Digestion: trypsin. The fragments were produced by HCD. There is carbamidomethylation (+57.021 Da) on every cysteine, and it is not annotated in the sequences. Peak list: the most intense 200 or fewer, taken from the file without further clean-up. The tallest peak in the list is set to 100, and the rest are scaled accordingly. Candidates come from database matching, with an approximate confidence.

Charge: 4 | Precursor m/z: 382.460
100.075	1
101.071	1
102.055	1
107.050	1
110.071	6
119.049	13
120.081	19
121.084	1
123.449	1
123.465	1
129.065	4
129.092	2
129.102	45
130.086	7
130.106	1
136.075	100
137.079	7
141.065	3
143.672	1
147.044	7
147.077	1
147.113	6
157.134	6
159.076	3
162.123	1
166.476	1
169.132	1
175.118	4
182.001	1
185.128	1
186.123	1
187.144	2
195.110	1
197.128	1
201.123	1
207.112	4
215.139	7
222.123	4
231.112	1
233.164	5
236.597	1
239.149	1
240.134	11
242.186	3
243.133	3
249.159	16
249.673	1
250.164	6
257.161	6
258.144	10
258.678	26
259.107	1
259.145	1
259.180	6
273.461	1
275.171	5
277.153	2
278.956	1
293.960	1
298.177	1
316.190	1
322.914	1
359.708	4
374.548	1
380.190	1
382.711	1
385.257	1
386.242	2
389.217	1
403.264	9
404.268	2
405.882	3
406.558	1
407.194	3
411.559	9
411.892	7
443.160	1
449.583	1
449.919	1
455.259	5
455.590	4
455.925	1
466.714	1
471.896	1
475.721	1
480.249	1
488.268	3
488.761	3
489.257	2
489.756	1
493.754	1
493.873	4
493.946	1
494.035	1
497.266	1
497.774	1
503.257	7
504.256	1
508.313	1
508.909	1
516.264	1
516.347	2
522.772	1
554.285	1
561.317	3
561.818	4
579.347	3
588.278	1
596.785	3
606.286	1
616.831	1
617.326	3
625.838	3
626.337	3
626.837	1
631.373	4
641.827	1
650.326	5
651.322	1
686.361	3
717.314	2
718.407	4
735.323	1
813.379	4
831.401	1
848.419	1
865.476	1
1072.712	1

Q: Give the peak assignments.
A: imm. Q 101.071, imm. E 102.055, imm. F 120.081, imm. F isotope 121.084, y1-H2O 129.102, y1-NH3 130.086, y1-H2O isotope 130.106, imm. Y 136.075, imm. Y isotope 137.079, y1 147.113, int LE-CO 215.139, int LK 242.186, int LE 243.133, a2 249.159, a2 isotope 250.164, y2-H2O 257.161, y2-NH3 258.144, y4^2 258.678, y2-NH3 isotope 259.145, y4^2 isotope 259.180, y2 275.171, b2 277.153, y5^2 316.190, y6^2 359.708, y9^3 374.548, y3-H2O 385.257, y3-NH3 386.242, y3 403.264, y3 isotope 404.268, y11^3 455.259, y11^3 isotope 455.590, y11^3 2nd isotope 455.925, y8-H2O^2 488.268, y8-NH3^2 488.761, y8^2 497.266, y4 516.347, y9^2 561.317, y9^2 isotope 561.818, y10-H2O^2 616.831, y10-NH3^2 617.326, y10^2 625.838, y10^2 isotope 626.337, y10^2 2nd isotope 626.837, y5 631.373, y6 718.407, y7 865.476

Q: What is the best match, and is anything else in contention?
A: YLEKQFSDLKQK
Match confidence: almost certain
Also possible: n/a

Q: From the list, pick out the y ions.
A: y1, y2, y3, y4, y5, y6, y7, y8, y9, y10 and y11.